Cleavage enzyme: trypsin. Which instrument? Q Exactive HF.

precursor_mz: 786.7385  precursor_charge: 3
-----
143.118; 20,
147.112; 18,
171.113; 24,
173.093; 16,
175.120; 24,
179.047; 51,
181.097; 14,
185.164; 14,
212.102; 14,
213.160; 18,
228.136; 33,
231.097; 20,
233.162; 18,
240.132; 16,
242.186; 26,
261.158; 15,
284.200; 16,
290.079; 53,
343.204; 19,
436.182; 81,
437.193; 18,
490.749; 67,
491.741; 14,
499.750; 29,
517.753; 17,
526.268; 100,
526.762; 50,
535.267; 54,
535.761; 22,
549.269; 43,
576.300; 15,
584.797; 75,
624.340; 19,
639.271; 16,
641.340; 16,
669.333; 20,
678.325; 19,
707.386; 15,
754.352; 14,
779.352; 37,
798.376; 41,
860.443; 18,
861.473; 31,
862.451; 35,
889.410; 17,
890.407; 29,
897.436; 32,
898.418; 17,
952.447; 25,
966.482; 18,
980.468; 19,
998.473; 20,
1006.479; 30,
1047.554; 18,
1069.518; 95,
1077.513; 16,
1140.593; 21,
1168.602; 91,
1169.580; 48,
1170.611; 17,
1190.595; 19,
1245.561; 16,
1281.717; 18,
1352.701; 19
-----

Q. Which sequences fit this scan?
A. SVRPNDEVTAVLAVQTELKEC[Carbamidomethyl]
Probability: 0.99
Lower-ranked matches: nothing close

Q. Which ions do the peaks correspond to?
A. 526.268 = b10-H2O(2+); 1069.518 = b10; 1168.602 = b11; 436.182 = y3; 584.797 = b11(2+); 490.749 = b9-H2O(2+); 535.267 = b10(2+); 290.079 = y2-H2O; 179.047 = y1; 526.762 = b10-NH3(2+); 549.269 = y4; 798.376 = b7; 779.352 = y6; 897.436 = b8; 1006.479 = y8; 499.750 = b9(2+); 890.407 = y7-NH3; 242.186 = int(LK); 171.113 = int(AV); 1140.593 = a11; 998.473 = b9; 669.333 = b6; 231.097 = int(TE); 143.118 = int(AV-CO); 1190.595 = y10; 1352.701 = b13; 343.204 = b3; 678.325 = y5; 980.468 = b9-H2O; 213.160 = int(VL); 889.410 = y7-H2O; 641.340 = b12(2+); 1077.513 = y9; 212.102 = int(PN); 185.164 = int(VL-CO)

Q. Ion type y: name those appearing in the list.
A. y1, y3, y4, y5, y6, y8, y9 and y10.

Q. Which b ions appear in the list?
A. b3, b6, b7, b8, b9, b10, b11, b12 and b13.

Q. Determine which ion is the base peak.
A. m/z 526.268 is identified as b10-H2O(2+), representing the first 10 residues (SVRPNDEVTA), charge 2+ after loss of water.